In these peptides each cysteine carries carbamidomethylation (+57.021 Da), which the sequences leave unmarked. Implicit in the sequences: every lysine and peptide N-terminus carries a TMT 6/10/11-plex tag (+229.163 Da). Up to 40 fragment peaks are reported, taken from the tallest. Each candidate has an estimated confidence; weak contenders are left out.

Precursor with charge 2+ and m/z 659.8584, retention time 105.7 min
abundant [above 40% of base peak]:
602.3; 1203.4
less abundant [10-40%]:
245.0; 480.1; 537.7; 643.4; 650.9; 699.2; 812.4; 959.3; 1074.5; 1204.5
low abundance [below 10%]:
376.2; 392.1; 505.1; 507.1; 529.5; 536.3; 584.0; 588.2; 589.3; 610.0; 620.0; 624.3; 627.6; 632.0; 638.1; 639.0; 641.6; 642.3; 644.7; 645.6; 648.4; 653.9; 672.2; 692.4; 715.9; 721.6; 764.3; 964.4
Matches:
  LDLQLFDEP, very strong
Molecular formula: C58[13C]4H96N11[15N]O19 | Bond coverage: 4 of 8 | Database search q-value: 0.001 | Organism: Mus musculus | Observed mass: 1317.702 Da | Order taken from the database: L1-Q4, F6-D7
Fragment ions: y2 245.0, y4 507.1, y5 620.0, b4 699.2, b5 812.4, b7 1074.5, b8 1203.4, b6 or y8-NH3 959.3, p-H2O++ 650.9, b8 isotope 1204.5

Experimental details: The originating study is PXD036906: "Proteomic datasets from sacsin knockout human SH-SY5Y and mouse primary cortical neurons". The material is from Mus musculus. Protease: trypsin. Fragmentation by CID. Expect fragment mass errors of up to 0.5 m/z.